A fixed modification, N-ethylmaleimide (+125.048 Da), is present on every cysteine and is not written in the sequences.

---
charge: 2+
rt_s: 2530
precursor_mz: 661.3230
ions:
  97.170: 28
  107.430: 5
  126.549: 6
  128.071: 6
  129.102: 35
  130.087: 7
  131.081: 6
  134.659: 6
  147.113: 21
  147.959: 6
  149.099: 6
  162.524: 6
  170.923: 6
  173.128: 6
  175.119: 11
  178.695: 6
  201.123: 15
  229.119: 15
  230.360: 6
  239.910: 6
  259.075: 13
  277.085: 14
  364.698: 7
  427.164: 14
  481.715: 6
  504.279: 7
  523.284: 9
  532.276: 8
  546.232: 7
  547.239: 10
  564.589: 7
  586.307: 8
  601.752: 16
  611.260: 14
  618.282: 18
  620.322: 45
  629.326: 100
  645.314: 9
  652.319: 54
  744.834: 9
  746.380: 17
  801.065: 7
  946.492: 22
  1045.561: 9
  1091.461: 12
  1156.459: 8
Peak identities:
* 175.119 = y1
* 618.282 = y5
* 746.380 = y6
* 946.492 = y8
* 1045.561 = y9
* 523.284 = y9(2+)
* 277.085 = b2
* 259.075 = b2-H2O
* 629.326 = prec-CH4SO(2+)
* 652.319 = prec-H2O(2+)
Candidate: EM(ox)VSLKEENAR
Probability correct: 0.99
Modified residues: oxidation on M2
Calculated monoisotopic mass: 1320.6344 Da
Precursor error: -2.2 ppm
Explained intensity: 40%
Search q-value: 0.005
Taxon: Drosophila melanogaster
Neutral mass: 1320.631 Da

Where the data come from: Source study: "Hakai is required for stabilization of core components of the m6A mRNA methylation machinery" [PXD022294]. The sample material stems from Drosophila melanogaster. Experimental condition: strain: S2R+; material: cells; genotype: control knockdown (lacZ dsRNA). Digest: trypsin. Acquired on Q Exactive Plus with HCD.